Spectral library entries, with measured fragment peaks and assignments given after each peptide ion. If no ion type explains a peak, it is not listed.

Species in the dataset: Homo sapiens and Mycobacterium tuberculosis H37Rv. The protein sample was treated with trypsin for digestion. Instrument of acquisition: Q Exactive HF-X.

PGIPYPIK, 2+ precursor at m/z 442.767
787.468 : 246 [y7]
617.365 : 535 [y5]
528.281 : 242 [b5]
357.249 : 782 [y3]
268.166 : 181 [b3]
240.170 : 111 [a3]
155.081 : 999 [b2]
147.113 : 614 [y1]
136.076 : 194 [Y immonium]
130.086 : 292 [y1-NH3]
129.102 : 397 [y1-H2O]
Probability: 98%

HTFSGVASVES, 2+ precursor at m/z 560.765
886.438 : 88 [b9]
868.432 : 212 [b9-H2O]
787.371 : 383 [b8]
769.361 : 976 [b8-H2O]
700.339 : 366 [b7]
682.328 : 89 [b7-H2O]
629.303 : 507 [b6]
611.293 : 120 [b6-H2O]
601.308 : 114 [a6]
530.235 : 286 [b5]
385.184 : 274 [b8-H2O^2]
350.674 : 66 [b7^2]
316.149 : 93 [y3-H2O]
315.154 : 64 [b6^2]
239.113 : 187 [b2]
235.092 : 165 [y2]
229.118 : 180 [int VE]
217.081 : 999 [y2-H2O]
201.123 : 96 [int VE-CO]
187.107 : 155 [int SV]
159.112 : 355 [int SV-CO]
120.081 : 91 [F immonium]
110.071 : 305 [H immonium]
106.050 : 274 [y1]
102.055 : 303 [E immonium]
Probability: 99%

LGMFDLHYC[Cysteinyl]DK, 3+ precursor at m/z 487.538
1159.449 : 194 [y8]
1012.380 : 294 [y7]
897.354 : 217 [y6]
784.274 : 303 [y5]
674.261 : 108 [y10^2]
647.214 : 463 [y4]
580.228 : 215 [y8^2]
484.152 : 130 [y3]
449.182 : 124 [y6^2]
262.139 : 128 [y2]
171.112 : 204 [b2]
147.112 : 367 [y1]
143.117 : 165 [a2]
136.076 : 168 [Y immonium]
130.086 : 261 [y1-NH3]
129.102 : 695 [y1-H2O]
120.081 : 999 [F immonium]
110.071 : 396 [H immonium]
104.053 : 403 [M immonium]
Probability: 90%

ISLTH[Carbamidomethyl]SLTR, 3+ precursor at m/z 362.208
771.409 : 356 [y6]
670.361 : 438 [y5]
486.265 : 999 [y8^2]
476.281 : 701 [y4]
442.749 : 219 [y7^2]
386.207 : 703 [y6^2]
335.684 : 632 [y5^2]
201.123 : 336 [b2]
175.118 : 626 [y1]
173.128 : 940 [a2]
158.092 : 221 [y1-NH3]
110.071 : 524 [H immonium]
Probability: 90%